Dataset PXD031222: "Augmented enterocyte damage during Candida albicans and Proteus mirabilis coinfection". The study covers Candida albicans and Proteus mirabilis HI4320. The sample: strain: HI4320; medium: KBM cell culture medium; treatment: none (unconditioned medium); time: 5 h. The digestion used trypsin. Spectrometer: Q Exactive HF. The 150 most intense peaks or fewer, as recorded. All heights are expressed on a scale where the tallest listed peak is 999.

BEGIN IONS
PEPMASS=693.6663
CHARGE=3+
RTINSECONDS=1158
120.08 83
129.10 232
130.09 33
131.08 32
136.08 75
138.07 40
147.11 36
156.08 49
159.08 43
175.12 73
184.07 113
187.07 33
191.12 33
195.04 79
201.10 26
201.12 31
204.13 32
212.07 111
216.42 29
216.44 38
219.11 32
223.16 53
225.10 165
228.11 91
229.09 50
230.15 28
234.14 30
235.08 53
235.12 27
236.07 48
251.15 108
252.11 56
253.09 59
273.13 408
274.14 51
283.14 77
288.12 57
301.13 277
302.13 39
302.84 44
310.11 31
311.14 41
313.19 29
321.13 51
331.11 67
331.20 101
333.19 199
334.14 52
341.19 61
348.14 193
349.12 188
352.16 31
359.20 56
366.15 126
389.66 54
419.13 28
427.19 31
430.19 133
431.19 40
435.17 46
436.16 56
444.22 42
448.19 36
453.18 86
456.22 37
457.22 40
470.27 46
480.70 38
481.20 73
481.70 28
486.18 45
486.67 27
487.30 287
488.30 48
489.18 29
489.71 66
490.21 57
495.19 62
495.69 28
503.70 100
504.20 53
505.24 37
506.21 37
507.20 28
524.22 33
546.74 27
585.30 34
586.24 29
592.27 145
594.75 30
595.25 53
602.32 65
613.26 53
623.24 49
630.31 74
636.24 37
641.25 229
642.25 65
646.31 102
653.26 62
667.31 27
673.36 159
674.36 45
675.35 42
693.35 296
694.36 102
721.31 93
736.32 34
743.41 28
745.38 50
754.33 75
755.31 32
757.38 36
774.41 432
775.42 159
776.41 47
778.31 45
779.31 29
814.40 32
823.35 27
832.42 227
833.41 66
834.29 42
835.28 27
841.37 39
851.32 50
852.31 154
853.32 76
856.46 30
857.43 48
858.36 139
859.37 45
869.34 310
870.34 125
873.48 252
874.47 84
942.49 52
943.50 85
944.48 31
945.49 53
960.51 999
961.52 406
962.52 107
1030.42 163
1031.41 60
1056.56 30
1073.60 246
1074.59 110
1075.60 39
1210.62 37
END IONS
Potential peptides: {"NNHSAETDHLSVTADRPSK": "99%"}
Molecular formula: C84H135N29O33
Precursor error: -0.3 ppm
Bonds covered: 16 of 18
Protein: Colicin (PMIP30, B1VJ71)
Protein positions: 4-22
Residues whose order the peaks leave open: T7-D8
Assigned peaks: 960.51 is y9; 774.41 is y7; 961.52 is y9 iso1; 869.34 is b8; 487.30 is y4; 873.48 is y8; 1073.60 is y10; 129.10 is y1-H2O; 348.14 is b3-H2O; 349.12 is b3-NH3; 225.10 is int HS; 775.42 is y7 iso1; 673.36 is y6; 852.31 is b8-NH3; 366.15 is b3; 870.34 is b8 iso1; 212.07 is b2-NH3; 251.15 is int HL; 962.52 is y9 iso2; 331.20 is y3; 503.70 is b9(2+); 453.18 is b4; 943.50 is y9-NH3; 853.32 is b8-NH3 iso1; 602.32 is y5; 653.26 is b6; 495.19 is b9-NH3(2+); 341.19 is int RPS; 253.09 is int DH; 288.12 is int SAE; 436.16 is b4-NH3; 252.11 is int NH; 595.25 is b11-NH3(2+); 504.20 is b9(2+) iso1; 223.16 is int HL-CO; 942.49 is y9-H2O; 851.32 is b8-H2O; 229.09 is b2; 488.30 is y4 iso1; 857.43 is y16(2+); 470.27 is y4-NH3; 435.17 is b8(2+); 159.08 is int SA; 444.22 is int TADR; 302.13 is int AET; 636.24 is b6-NH3; 456.22 is int DRPS; 506.21 is b5-H2O; 757.38 is y7-NH3; 147.11 is y1; 585.30 is y5-NH3; 130.09 is y1-NH3; 187.07 is int AD; 524.22 is b5; 131.08 is int SA-CO; 201.12 is int LS; 234.14 is y2; 856.46 is y8-NH3; 594.75 is b11-H2O(2+); 1056.56 is y10-NH3; 313.19 is y3-H2O; 495.69 is b9-NH3(2+) iso1; 507.20 is b5-NH3; 201.10 is a2
Probably co-isolated: HYFADADTKGDHESGDASR (3+, m/z 693.63): 175.12 is y1; 301.13 is b2; 333.19 is y3; 505.24 is y5; 592.27 is y6; 721.31 is y7; 1030.42 is y10